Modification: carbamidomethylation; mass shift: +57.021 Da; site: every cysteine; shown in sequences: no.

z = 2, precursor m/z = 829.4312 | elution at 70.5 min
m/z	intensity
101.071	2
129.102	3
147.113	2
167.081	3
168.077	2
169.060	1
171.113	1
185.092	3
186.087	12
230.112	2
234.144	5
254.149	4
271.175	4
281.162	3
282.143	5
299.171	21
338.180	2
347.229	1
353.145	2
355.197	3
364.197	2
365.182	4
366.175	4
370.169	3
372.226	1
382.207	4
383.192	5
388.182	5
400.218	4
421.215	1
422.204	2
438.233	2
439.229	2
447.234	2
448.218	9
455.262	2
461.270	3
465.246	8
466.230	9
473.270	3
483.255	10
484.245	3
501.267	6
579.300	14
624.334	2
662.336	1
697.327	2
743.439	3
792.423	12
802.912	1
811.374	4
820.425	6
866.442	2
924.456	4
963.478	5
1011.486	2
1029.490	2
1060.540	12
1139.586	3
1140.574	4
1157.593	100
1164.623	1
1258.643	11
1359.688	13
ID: QGITTPPGNPAYNISK, secure, 99%
Modifications: none
Elemental formula: C73H116N20O24
Monoisotopic mass: 1656.8471 Da
Explained intensity: 74%
Interpreted peaks: [(101.071, "a1"), (129.102, "y1-H2O"), (147.113, "y1"), (168.077, "b2-H2O"), (169.060, "b2-NH3"), (171.113, "internal GI"), (186.087, "b2"), (234.144, "y2"), (271.175, "a3"), (281.162, "b3-H2O"), (282.143, "b3-NH3"), (299.171, "b3"), (347.229, "y3"), (366.175, "internal PPGN"), (372.226, "a4"), (382.207, "b4-H2O"), (383.192, "b4-NH3"), (400.218, "b4"), (461.270, "y4"), (473.270, "a5"), (483.255, "b5-H2O"), (501.267, "b5"), (579.300, "y11++"), (624.334, "y5"), (792.423, "y7"), (820.425, "precursor-H2O++"), (866.442, "b9"), (1060.540, "y10"), (1139.586, "y11-H2O"), (1140.574, "y11-NH3"), (1157.593, "y11"), (1258.643, "y12"), (1359.688, "y13")]

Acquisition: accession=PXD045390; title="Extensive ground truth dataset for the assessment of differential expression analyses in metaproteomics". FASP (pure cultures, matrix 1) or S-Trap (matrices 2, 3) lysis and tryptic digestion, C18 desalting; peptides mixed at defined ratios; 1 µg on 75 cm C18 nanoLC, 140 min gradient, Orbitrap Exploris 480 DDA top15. Cleaved with trypsin. Spectra from Orbitrap Exploris 480, fragmentation method HCD.